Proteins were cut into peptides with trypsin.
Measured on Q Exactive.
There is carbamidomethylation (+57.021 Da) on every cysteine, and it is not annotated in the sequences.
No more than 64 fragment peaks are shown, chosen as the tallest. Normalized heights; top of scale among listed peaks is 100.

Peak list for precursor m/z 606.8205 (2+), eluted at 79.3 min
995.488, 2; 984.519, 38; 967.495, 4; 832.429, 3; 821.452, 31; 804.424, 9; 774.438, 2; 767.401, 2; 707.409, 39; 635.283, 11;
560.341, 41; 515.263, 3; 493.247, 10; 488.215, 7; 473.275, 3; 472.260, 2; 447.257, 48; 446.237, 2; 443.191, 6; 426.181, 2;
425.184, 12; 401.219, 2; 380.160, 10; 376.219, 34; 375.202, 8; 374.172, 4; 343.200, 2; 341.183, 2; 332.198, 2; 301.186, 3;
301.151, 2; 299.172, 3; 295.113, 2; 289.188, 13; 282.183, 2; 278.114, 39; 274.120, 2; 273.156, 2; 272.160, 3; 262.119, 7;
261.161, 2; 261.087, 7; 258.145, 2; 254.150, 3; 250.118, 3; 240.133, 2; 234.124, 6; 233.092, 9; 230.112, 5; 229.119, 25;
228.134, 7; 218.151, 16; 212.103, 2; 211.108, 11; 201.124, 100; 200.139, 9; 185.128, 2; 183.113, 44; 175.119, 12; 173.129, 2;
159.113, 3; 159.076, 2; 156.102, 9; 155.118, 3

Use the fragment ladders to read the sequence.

The neutral mass calculated from the precursor m/z 606.8205 and charge 2+ is 1211.626 Da.

The y-ion series, read from the C-terminus, with a start of 19.018 (water plus a proton):
y2 218.151: +199.133 = a mass that would fit A + K
y3 289.188: +71.037 = A
y4 376.219: +87.031 = S
y5 447.257: +71.038 = A
y6 560.341: +113.084 = L/I
y7 707.409: +147.068 = F
y8 821.452: +114.043 = N
y9 984.519: +163.067 = Y
End of the y ladder to MH+: 228.11 = a mass that would fit D + L/I, or E + V

b ions read from the N-terminal end; the starting point is a proton (1.007):
b2 229.119: +228.112 = a mass that would fit D + L/I, or E + V, or M + P
b(n) 995.488: +766.369 = an open gap
Gap between the last b ion and the whole peptide (MH+, less water): 199.14 = a mass that would fit A + K

So far the sequence reads [gap 228.112]YNFLASA[gap 199.133], with masses in place of the unread parts. I and L are not distinguished.

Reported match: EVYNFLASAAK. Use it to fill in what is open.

Gap 228.112 -> EV (228.111)
Gap 199.133 -> AK (199.132)
The peptide's calculated mass is 1211.619 Da.

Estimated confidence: 99%
Labelled peaks:
159.076 AS internal
185.128 LA internal
200.139 y2-H2O
201.124 a2
211.108 b2-H2O
212.103 ASA-H2O internal
218.151 y2
229.119 b2
230.112 ASA internal
234.124 NF-CO internal
250.118 YN-CO internal
261.161 FL internal
262.119 NF internal
272.160 y3-NH3
278.114 YN internal
289.188 y3
301.151 ASAA internal
332.198 FLA internal
343.200 LASA internal
374.172 b3-H2O
375.202 NFL internal
376.219 y4
425.184 YNF internal
447.257 y5
488.215 b4-H2O
560.341 y6
635.283 b5-H2O
707.409 y7
804.424 y8-NH3
821.452 y8
967.495 y9-NH3
984.519 y9
995.488 b9